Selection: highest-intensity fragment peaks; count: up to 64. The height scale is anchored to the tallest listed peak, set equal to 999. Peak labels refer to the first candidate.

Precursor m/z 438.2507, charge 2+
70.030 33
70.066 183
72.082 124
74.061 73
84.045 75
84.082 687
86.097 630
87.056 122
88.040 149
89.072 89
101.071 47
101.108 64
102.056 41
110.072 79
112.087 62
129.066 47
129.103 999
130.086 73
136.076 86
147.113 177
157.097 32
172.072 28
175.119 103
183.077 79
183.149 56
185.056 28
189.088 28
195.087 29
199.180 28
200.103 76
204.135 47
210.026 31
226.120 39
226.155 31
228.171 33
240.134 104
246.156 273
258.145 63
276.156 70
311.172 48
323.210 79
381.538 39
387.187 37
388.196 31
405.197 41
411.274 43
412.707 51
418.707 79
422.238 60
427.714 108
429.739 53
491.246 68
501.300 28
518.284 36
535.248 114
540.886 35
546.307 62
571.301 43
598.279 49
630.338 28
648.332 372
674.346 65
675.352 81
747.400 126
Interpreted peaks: 175.119 y1 +R, 246.156 y2 +A, 535.248 y5 +SSD, 648.332 y6 +I, 747.400 y7 +V, 228.171 b2 +KV, 101.108 a1, 429.739 prec-NH3^2, 72.082 Imm-V, 84.082 Imm-K-NH3, 86.097 Imm-L/I, 88.040 Imm-D, 112.087 Imm-R-NH3
Leading candidate: KVISSDAR
Match probability: 99%
Molecular formula: C36H66N12O13; Precursor error: -0.4 ppm; Bonds covered: 5 of 7; Protein: Large ribosomal subunit protein uL2B (RPL2B, P0CX46); Position in protein: 156-163; Taxon: Saccharomyces cerevisiae; Order not shown by the fragments: S4-D6

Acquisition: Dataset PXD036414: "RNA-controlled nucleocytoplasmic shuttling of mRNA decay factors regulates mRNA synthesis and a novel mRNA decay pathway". Sample organism: Saccharomyces cerevisiae. Experimental condition: treatment: anti-FLAG pull-down (bait Xrn1-FLAG); extract: SDS-PAGE in-gel tryptic digest. The digest was prepared with trypsin. Precursors were fragmented using HCD; instrument: Q Exactive.